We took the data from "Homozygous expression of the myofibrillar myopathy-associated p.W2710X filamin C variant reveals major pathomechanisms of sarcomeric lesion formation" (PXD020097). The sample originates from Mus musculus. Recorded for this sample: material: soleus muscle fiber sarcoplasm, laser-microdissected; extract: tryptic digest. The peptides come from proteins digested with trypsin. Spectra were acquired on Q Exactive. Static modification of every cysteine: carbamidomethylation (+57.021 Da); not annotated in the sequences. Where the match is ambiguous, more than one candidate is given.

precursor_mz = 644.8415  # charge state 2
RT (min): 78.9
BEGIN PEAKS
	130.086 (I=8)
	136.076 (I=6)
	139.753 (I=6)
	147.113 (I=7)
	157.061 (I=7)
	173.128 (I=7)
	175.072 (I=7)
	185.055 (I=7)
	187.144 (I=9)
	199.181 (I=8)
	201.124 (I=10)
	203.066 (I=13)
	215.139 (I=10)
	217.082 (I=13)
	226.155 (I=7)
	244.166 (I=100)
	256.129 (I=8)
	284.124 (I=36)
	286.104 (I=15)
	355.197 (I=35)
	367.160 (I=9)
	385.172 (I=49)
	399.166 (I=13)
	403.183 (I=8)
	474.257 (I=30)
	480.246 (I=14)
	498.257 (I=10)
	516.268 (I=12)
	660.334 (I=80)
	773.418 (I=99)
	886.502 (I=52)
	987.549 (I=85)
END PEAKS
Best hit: N(deam)SVTLIWTEPK, 0.99
PTMs: deamidation on N1; Molecular formula: C59H93N13O19; Theoretical neutral mass: 1287.6711 Da; Mass error: -2.0 ppm; Intensity explained: 87%; Organism: Mus musculus
Assignments:
BEGIN PEAKS
	130.086 (I=8) y1-NH3
	136.076 (I=6) unassigned
	139.753 (I=6) unassigned
	147.113 (I=7) y1
	157.061 (I=7) unassigned
	173.128 (I=7) int(VT-CO)
	175.072 (I=7) a2
	185.055 (I=7) b2-H2O
	187.144 (I=9) int(TL-CO)
	199.181 (I=8) unassigned
	201.124 (I=10) int(VT)
	203.066 (I=13) b2
	215.139 (I=10) int(TL)
	217.082 (I=13) unassigned
	226.155 (I=7) y2-H2O
	244.166 (I=100) y2
	256.129 (I=8) unassigned
	284.124 (I=36) b3-H2O
	286.104 (I=15) unassigned
	355.197 (I=35) y3-H2O
	367.160 (I=9) unassigned
	385.172 (I=49) b4-H2O
	399.166 (I=13) unassigned
	403.183 (I=8) b4
	474.257 (I=30) y4
	480.246 (I=14) unassigned
	498.257 (I=10) b5-H2O
	516.268 (I=12) b5
	660.334 (I=80) y5
	773.418 (I=99) y6
	886.502 (I=52) y7
	987.549 (I=85) y8
END PEAKS